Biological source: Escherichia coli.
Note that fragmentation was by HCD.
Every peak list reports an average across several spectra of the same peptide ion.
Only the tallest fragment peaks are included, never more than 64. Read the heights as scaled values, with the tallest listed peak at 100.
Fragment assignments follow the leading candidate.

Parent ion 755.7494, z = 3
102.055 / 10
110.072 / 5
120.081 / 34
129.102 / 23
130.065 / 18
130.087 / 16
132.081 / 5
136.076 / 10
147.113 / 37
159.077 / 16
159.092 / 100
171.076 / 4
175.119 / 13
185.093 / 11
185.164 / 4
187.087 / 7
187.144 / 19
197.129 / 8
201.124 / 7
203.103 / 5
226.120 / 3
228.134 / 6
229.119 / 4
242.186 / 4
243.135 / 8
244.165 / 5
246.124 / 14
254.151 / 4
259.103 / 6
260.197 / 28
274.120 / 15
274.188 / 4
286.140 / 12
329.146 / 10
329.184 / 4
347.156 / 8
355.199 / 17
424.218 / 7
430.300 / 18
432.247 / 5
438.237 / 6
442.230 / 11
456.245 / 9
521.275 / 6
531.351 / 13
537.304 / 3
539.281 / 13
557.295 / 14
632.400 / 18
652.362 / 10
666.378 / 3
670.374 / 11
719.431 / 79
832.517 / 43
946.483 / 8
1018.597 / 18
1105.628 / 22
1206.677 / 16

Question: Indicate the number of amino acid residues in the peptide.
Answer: Residue count: 22.

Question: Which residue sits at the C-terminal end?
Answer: Lysine, i.e. K.

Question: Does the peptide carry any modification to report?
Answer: No modification to report.

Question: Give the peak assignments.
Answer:
| m/z | ion |
|---|---|
| 147.113 | y1+ +K |
| 260.197 | y2+ +I |
| 187.144 | y3++ +I |
| 430.300 | y4+ +G |
| 531.351 | y5+ +T |
| 632.400 | y6+ +T |
| 719.431 | y7+ +S |
| 832.517 | y8+ +L |
| 1018.597 | y9+ +W |
| 1105.628 | y10+ +S |
| 1206.677 | y11+ +T |
| 159.077 | b2+ +TG |
| 946.483 | b10+ |
| 129.102 | y1-H2O+ |
| 130.087 | y1-NH3+ |
| 242.186 | y2-H2O+ |
| 254.151 | b3-H2O+ |
| 355.199 | b4-H2O+ |
| 456.245 | b5-H2O+ |
| 557.295 | b6-H2O+ |
| 670.374 | b7-H2O+ |
| 244.165 | a3+ |
| 185.093 | internal TT-H2O |
| 201.124 | internal LS |
| 203.103 | internal TT |
| 228.134 | internal NL |
| 246.124 | internal SW-CO |
| 259.103 | internal GSN |
| 274.120 | internal SW |
| 329.184 | internal NLT |
| 347.156 | internal STTG |
| 159.092 | imm W |

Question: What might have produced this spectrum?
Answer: TGITTTIGSNLTSWLSTTGIIK
Certainty: firm, 99%
Runners-up: none in contention

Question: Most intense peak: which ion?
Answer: The peak at m/z 159.092 is the ion imm W, which here means the immonium ion of tryptophan.